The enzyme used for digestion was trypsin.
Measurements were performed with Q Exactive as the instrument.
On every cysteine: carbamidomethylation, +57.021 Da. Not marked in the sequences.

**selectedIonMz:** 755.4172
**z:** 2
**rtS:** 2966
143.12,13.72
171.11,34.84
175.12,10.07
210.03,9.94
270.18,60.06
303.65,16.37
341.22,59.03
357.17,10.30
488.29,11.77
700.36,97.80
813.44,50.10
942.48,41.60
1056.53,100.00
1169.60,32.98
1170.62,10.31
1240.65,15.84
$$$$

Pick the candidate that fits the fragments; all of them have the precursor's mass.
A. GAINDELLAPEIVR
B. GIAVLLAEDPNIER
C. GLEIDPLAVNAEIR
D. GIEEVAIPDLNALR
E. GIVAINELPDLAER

Answer E: GIVAINELPDLAER.

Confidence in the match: 99%
Interpreted peaks: a2 143.12; b2 171.11; y1 175.12; b3 270.18; b4 341.22; int. INE 357.17; y4 488.29; y6 700.36; y7 813.44; y8 942.48; y9 1056.53; y10 1169.60; y11 1240.65